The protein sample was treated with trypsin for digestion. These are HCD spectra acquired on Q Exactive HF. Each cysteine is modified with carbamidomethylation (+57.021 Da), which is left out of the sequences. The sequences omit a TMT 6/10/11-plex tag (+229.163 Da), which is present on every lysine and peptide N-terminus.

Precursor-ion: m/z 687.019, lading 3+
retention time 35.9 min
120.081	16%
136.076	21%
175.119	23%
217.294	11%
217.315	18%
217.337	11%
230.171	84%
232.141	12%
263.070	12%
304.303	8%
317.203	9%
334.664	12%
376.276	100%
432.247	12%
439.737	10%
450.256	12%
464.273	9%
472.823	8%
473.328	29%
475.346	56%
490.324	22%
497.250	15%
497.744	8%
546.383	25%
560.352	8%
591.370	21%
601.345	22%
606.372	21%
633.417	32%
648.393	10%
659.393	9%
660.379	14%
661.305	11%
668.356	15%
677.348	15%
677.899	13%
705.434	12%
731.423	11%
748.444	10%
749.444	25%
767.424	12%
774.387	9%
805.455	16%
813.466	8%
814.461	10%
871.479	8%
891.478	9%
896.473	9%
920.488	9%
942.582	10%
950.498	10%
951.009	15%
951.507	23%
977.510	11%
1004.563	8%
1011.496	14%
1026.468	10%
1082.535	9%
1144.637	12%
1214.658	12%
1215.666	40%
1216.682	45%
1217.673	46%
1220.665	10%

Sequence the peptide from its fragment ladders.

The precursor appears at m/z 687.019 with charge 3+; its neutral mass is 2058.035 Da.

In the y series, reading runs from the C-terminus and begins at water plus a proton (19.018):
y1 376.276: +357.258 = K(+229.16)
y2 475.346: +99.070 = V
y3 546.383: +71.037 = A
y4 633.417: +87.034 = S
y5 748.444: +115.027 = D
y6 805.455: +57.011 = G
y7 920.488: +115.033 = D
y8 977.510: +57.022 = G
Step from the last y ion to MH+: 1081.53 = a gap (residues unknown)

b-ion series, N-terminus onward, starting at 1.007 (a proton):
b2 490.324: +489.317 = maybe F + L/I, after taking off the terminal +229.16; order not shown
b3 591.370: +101.046 = T
b4 648.393: +57.023 = G
b5 749.444: +101.051 = T
b6 896.473: +147.029 = M(+15.99)
b7 1011.496: +115.023 = D
b8 1082.535: +71.039 = A

Partial sequence: [gap 489.317]TGTM(ox)DAGDGDSAVK.

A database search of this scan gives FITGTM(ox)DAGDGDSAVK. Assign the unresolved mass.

489.317: (tmt)-FI, 489.315 by calculation
The whole peptide comes to 2058.035 Da, against 2058.035 measured.

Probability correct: 0.99
Assigned peaks:
m/z 376.276: y1
m/z 230.171: whole tag
m/z 475.346: y2
m/z 633.417: y4
m/z 749.444: b5
m/z 546.383: y3
m/z 490.324: b2
m/z 591.370: b3
m/z 805.455: y6
m/z 120.081: Imm-F
m/z 1011.496: b7
m/z 977.510: y8
m/z 731.423: b5-H2O
m/z 648.393: b4
m/z 748.444: y5
m/z 896.473: b6
m/z 920.488: y7
m/z 1082.535: b8
Probable second peptide in the scan: NEGFYADPYLYHEGR (3+, m/z 687.33): y1 175.119, y2 232.141, y5 661.305, b4 677.348, y6 774.387, b7 1026.468